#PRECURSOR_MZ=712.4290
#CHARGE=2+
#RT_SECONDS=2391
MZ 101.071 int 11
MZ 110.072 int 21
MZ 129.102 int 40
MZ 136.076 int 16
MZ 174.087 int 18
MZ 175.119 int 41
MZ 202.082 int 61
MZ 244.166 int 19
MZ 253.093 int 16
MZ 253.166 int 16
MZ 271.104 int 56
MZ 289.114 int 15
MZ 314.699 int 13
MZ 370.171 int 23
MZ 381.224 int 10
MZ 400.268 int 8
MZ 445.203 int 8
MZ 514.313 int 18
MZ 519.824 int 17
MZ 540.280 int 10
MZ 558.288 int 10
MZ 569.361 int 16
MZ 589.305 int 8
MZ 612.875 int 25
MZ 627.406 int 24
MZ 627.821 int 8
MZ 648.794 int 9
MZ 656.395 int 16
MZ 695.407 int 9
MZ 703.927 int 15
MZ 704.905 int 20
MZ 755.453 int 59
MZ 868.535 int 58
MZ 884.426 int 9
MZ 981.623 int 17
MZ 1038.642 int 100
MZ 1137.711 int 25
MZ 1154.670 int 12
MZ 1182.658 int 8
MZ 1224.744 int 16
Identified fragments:
- 175.119: y1
- 1154.670: y9
- 253.166: b2-NH3
- 381.224: b3-NH3
- 703.927: prec-NH3 2+
- 101.071: Imm-Q
Shortlist: {"LRQLQQLQQLR": 0.60, "other": 0.40}
Measured neutral mass: 1422.843 Da
Probable second peptide in the scan: NSSVGLIQLNRPK [z=2] - b2 202.082, y2 244.166, b3 289.114, y3 400.268, b5 445.203, y4 514.313, b6 558.288, y6 755.453, y7 868.535, y8 981.623, y9 1038.642, y10 1137.711, b11 1182.658, y11 1224.744

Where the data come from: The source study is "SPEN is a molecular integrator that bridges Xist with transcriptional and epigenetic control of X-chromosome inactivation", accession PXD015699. This one is from Mus musculus. Conditions of this sample: material: nuclear extract; extract: GFP-trap immunoprecipitate. Digestion of the proteins employed trypsin. The spectra come from Q Exactive HF-X, and fragmentation was by HCD.